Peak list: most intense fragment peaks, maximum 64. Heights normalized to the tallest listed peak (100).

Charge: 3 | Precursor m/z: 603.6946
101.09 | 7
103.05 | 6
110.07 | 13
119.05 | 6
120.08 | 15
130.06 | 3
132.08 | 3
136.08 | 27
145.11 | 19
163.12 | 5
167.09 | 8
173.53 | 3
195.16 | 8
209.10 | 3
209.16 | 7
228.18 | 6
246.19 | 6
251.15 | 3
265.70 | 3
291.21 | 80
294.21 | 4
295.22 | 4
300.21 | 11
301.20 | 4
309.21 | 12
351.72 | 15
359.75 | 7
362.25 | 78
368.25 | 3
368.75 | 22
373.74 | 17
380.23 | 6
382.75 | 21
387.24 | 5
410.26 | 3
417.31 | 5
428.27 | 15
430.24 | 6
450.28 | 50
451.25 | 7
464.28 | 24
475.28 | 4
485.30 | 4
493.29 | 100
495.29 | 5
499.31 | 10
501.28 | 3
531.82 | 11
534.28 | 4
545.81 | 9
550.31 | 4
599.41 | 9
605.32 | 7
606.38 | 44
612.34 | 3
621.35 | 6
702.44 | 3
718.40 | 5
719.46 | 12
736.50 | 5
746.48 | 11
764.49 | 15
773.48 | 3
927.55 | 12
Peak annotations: y1 = 291.21; y2 = 362.25; y3 = 493.29; y4 = 606.38; y5 = 719.46; b1 = 417.31; b1++ = 209.16; b2++ = 265.70; b3++ = 309.21; b4 = 764.49; b4++ = 382.75; b5 = 927.55; b5++ = 464.28; b6++ = 545.81; y3-H2O = 475.28; y5-NH3 = 702.44; y5-NH3++ = 351.72; b3-H2O = 599.41; b3-H2O++ = 300.21; b4-H2O = 746.48; b4-H2O++ = 373.74; a4 = 736.50; imm. F = 120.08; imm. Y = 136.08; cleaved tag = 145.11
What it could be: {"[iTRAQ4plex]-K[iTRAQ4plex]LSFYYLIMAK[iTRAQ4plex]": "99%"}
Modified residues: an iTRAQ 4-plex tag on the N-terminus, an iTRAQ 4-plex tag on K1 and an iTRAQ 4-plex tag on K11; Chemical formula: C80[13C]9H141N16[15N]3O18S; Bonds covered: 10 of 10; Protein match: Alpha-2-macroglobulin (A2M, P01023); Protein positions: 492-502; Measured neutral mass: 1808.062 Da

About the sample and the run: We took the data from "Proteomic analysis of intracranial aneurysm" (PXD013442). Source organism: Homo sapiens. The sample: material: brain vessel tissue; groups in itraq mix: control and three intracranial aneurysm subgroups (pooled). The digestion used trypsin. MS/MS on LTQ Orbitrap, fragmentation by HCD.